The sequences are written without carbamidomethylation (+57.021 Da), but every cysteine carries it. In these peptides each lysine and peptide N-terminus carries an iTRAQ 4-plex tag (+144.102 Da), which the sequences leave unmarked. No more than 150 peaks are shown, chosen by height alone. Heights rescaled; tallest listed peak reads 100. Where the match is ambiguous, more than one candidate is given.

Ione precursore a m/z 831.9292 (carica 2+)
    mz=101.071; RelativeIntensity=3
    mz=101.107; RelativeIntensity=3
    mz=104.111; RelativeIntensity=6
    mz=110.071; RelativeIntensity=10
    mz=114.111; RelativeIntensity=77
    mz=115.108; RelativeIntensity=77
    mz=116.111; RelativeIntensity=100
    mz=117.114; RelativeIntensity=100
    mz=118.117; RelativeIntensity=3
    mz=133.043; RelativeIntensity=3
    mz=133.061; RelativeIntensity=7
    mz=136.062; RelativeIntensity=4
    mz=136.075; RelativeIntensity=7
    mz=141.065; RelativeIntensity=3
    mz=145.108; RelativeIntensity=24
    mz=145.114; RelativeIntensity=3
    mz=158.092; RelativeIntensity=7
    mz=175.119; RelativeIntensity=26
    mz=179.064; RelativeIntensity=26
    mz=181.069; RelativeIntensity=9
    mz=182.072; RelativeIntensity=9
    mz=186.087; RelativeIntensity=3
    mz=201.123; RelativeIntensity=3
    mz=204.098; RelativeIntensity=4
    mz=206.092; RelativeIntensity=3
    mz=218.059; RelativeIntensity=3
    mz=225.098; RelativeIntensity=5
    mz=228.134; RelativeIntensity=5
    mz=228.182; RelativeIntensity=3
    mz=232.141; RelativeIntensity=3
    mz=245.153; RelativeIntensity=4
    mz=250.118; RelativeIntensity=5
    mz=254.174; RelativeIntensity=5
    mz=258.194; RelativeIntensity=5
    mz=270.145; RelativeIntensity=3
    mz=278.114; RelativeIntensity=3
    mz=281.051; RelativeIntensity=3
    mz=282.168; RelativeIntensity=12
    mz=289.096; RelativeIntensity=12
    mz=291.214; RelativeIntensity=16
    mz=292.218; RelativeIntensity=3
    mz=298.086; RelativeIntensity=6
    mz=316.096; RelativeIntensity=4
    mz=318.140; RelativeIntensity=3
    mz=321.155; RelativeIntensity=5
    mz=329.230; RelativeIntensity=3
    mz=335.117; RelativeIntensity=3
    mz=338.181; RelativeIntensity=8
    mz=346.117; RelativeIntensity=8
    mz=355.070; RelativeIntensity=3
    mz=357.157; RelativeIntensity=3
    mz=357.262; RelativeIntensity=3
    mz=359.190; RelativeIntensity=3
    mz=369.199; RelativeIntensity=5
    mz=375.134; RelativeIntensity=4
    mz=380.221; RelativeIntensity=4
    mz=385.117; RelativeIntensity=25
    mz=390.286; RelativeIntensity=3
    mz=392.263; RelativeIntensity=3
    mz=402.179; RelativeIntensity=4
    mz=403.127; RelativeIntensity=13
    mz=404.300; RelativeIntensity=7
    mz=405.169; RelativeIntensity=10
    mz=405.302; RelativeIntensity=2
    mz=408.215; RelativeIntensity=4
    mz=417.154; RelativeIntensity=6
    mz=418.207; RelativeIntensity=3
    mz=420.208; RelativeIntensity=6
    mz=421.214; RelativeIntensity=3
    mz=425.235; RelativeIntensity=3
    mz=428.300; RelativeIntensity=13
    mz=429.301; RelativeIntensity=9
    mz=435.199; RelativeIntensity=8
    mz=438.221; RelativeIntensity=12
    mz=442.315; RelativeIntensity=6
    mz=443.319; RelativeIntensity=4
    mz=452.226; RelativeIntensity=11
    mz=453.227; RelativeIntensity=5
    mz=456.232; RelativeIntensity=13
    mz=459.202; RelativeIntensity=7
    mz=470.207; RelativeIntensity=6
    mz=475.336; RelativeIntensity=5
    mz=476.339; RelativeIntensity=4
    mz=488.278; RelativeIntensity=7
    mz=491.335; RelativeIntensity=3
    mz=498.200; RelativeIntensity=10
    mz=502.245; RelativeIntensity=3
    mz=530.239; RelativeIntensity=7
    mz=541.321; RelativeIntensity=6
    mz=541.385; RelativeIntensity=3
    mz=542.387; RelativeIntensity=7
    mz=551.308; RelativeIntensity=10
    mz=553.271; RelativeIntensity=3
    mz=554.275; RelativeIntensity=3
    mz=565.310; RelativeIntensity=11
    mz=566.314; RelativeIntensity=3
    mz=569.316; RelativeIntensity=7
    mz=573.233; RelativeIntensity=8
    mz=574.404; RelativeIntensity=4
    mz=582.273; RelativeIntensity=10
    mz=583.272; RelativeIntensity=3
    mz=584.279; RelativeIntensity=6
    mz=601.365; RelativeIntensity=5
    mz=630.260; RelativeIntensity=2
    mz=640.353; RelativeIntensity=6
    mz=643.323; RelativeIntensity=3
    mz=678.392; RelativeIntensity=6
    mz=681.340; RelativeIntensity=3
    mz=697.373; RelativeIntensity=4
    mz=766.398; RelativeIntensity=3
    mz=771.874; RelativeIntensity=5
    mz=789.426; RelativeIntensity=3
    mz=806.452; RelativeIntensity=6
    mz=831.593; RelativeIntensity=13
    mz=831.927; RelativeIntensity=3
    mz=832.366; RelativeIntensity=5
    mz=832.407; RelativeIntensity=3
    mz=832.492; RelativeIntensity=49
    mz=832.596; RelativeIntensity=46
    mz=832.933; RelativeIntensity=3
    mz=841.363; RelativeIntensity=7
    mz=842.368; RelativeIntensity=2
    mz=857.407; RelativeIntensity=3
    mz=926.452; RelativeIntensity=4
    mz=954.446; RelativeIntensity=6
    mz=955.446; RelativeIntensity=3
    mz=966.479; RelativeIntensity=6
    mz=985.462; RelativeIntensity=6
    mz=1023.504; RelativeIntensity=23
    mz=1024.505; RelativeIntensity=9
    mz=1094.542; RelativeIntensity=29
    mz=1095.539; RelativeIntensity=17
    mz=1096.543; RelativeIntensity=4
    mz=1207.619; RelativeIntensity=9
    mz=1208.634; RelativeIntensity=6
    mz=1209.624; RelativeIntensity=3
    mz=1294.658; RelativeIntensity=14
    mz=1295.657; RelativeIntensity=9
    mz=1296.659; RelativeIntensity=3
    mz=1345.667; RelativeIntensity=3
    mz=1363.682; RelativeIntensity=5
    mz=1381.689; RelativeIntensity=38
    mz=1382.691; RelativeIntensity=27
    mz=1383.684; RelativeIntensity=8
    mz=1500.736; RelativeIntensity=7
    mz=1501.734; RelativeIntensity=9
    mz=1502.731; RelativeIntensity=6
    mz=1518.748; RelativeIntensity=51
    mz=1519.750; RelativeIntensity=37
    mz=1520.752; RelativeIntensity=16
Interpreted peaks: y1 175.119, y2 338.181, y3 452.226, y4 565.310, y5 678.392, y6 806.452, y7 966.479, y8 1023.504, y9 1094.542, y10 1207.619, y11 1294.658, y12 1381.689, b1 282.168, b2 369.199, b3 456.232, b4 569.316, b5 640.353, b6 697.373, b7 857.407, b8 985.462, y1-NH3 158.092, y2-NH3 321.155, y3-NH3 435.199, y6-NH3 789.426, y12-H2O 1363.682, b3-H2O 438.221, b4-H2O 551.308, a1 254.174, a4 541.321, prec²⁺ 831.927, internal AGC 289.096, internal GCQ 346.117, internal SSLA 359.190, internal CQI 402.179, internal AGCQ 417.154, internal GCQI 459.202, immonium Q 101.071, immonium H 110.071, immonium C(cam) 133.043, immonium Y 136.075, intact tag 145.108, reporter ion 114.111, reporter ion 115.108, reporter ion 116.111, reporter ion 117.114, reporter ion isotope 118.117, y3 isotope 453.227, y4 isotope 566.314, y8 isotope 1024.505, y9 isotope 1095.539, y9 2nd isotope 1096.543, y11 isotope 1295.657, y11 2nd isotope 1296.659, y12 isotope 1382.691, y12 2nd isotope 1383.684
Putative IDs:
  HSSLAGCQIINYR (high)
Formula: C68[13C]3H115N22[15N]O21S | Monoisotopic mass: 1661.8430 Da | Intensity explained: 55%

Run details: Organism(s): Mus musculus. The enzyme used for digestion was trypsin. The mass spectrometer used for acquisition was Q Exactive.